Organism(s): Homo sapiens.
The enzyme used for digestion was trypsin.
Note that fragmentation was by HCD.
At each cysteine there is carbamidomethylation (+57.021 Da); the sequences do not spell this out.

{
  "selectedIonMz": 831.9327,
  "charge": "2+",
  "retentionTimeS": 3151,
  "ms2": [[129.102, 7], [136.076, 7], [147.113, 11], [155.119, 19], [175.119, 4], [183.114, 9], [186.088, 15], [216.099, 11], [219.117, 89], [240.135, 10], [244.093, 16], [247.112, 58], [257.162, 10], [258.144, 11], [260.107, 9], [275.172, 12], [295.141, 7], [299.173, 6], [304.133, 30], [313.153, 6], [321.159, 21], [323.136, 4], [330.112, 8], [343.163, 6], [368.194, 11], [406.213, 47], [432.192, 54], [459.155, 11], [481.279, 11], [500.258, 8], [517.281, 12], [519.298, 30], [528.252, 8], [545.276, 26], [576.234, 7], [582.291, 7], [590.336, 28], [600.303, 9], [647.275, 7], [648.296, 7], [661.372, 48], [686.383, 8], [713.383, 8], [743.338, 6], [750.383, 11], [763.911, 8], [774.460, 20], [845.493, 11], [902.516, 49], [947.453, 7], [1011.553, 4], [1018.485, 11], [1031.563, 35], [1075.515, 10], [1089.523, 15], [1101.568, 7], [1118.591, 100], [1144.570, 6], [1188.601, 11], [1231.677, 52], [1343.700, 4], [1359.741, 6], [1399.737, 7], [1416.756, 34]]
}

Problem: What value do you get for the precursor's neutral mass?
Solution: 1661.851 Da, from (m/z − 1.00728) × 2.

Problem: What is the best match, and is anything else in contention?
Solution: M[Oxidation]VGQLSEGAIAAIMQK
Confidence: 0.99

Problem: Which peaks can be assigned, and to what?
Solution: 1118.591 = y11; 219.117 = a2; 247.112 = b2; 432.192 = b4; 1231.677 = y12; 902.516 = y9; 661.372 = y6; 406.213 = y3; 1031.563 = y10; 1416.756 = y14; 304.133 = b3; 519.298 = y4; 590.336 = y5; 545.276 = b5; 774.460 = y7; 186.088 = internal-GQ; 275.172 = y2; 517.281 = a5; 147.113 = y1; 368.194 = b4-CH4SO; 481.279 = b5-CH4SO; 258.144 = y2-NH3; 845.493 = y8; 257.162 = y2-H2O; 240.135 = b3-CH4SO; 260.107 = internal-MQ; 183.114 = b2-CH4SO; 528.252 = b5-NH3; 1399.737 = y14-NH3; 129.102 = y1-H2O; 1101.568 = y11-NH3; 1359.741 = y13; 299.173 = internal-GQL; 1144.570 = b12; 743.338 = b7-H2O